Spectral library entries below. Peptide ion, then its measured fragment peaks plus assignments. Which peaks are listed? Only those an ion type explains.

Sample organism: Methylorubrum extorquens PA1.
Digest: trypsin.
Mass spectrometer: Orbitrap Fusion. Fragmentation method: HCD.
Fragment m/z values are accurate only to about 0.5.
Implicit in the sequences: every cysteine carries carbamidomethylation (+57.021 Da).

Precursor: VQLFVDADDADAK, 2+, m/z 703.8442
120.1 52 [Imm-F]
147.1 34 [y1]
211.1 210 [b2-NH3]
218.1 108 [y2]
228.1 999 [b2]
324.2 35 [b3-NH3]
333.3 37 [y3]
341.2 403 [b3]
404.5 71 [y4]
488.4 170 [b4]
501.5 29 [y5-H2O]
519.3 62 [y5]
634.5 50 [y6]
645.6 127 [y12-H2O++]
820.6 181 [y8]
919.6 224 [y9]
1066.7 173 [y10]
1179.8 241 [y11]
1180.8 80 [y11 iso1]
Estimated probability: 99%

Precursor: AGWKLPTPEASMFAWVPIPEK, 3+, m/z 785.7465
129.1 132 [b2]
147.1 134 [y1]
159.1 196 [Imm-W]
373.3 999 [y3]
374.3 76 [y3 iso1]
490.9 114 [b9++]
526.5 85 [b10++]
556.5 184 [b5]
569.9 172 [b11++]
583.4 435 [y5]
584.4 186 [y5 iso1]
653.6 103 [b6]
682.5 173 [y6]
683.4 74 [y6 iso1]
735.4 89 [b14-H2O++]
744.8 103 [b14++]
754.6 104 [b7]
868.8 154 [y7]
869.7 96 [y7 iso1]
939.6 114 [y8]
1051.9 65 [b10]
Estimated probability: 99%

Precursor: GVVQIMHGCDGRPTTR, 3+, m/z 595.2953
129.2 227 [a2]
157.0 152 [b2]
228.2 184 [a3]
256.2 57 [b3]
344.3 612 [y6++]
384.3 107 [b4]
386.6 112 [y10+++]
467.6 154 [y12+++]
474.4 114 [y4]
492.1 81 [b9++]
497.3 88 [b5]
510.3 463 [y9++]
543.5 520 [y14+++]
579.0 507 [y10++]
644.5 999 [y11++]
687.7 146 [y6]
701.1 948 [y12++]
765.1 832 [y13++]
814.8 285 [y14++]
1097.7 38 [b10]
Estimated probability: 99%